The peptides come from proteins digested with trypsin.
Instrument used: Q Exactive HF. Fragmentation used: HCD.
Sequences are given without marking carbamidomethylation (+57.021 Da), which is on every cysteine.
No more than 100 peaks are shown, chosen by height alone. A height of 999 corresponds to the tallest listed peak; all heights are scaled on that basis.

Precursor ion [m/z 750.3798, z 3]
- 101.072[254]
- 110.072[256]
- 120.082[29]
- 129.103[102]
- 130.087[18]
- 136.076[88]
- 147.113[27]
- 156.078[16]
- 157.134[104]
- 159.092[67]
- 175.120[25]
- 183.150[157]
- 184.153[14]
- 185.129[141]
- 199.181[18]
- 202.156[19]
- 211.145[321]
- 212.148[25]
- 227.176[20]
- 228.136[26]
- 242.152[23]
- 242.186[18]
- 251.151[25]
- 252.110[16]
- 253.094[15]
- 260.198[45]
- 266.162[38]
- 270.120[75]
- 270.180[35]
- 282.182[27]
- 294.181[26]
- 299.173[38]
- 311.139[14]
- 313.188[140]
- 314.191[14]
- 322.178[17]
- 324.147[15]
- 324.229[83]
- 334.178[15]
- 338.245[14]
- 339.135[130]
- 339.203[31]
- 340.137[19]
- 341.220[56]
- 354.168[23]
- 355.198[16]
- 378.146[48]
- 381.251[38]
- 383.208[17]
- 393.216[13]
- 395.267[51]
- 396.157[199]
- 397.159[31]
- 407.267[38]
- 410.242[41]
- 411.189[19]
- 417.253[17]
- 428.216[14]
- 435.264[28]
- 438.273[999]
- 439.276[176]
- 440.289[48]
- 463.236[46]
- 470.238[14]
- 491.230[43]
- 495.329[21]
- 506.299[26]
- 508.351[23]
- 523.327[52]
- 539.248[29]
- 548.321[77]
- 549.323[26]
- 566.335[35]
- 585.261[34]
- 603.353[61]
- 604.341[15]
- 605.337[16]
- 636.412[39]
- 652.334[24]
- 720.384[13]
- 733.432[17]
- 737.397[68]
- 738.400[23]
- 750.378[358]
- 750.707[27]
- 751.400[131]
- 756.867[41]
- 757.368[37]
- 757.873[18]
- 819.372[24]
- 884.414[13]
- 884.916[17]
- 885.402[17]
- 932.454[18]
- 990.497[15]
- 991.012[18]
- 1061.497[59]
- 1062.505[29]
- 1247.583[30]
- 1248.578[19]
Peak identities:
m/z 270.120: y2+
m/z 383.208: y3+
m/z 737.397: y7+
m/z 470.238: b4+
m/z 585.261: b5+
m/z 819.372: b7+
m/z 932.454: b8+
m/z 1061.497: b9+
m/z 1247.583: b10+
m/z 756.867: b12++
m/z 884.414: b15++
m/z 990.497: b17++
m/z 252.110: y2-H2O+
m/z 253.094: y2-NH3+
m/z 720.384: y7-NH3+
m/z 750.378: precursor+++
m/z 110.072: immonium H
m/z 120.082: immonium F
m/z 159.092: immonium W
m/z 738.400: y7+ M+1
m/z 750.707: precursor+++ M+1
m/z 757.368: b12++ M+1
m/z 757.873: b12++ M+2
m/z 884.916: b15++ M+1
m/z 1062.505: b9+ M+1
m/z 1248.578: b10+ M+1
Match: RTPDDSFLEWHKPASVLHN [strong]
PTMs: none
Formula: C101H149N29O30
Intensity explained: 22%
Backbone bonds with an ion: 10 of 18
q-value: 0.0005
Neutral mass: 2248.118 Da
Stretches of unproven order: R1-D4, S6-F7, H11-K12, P13-S15, H18-N19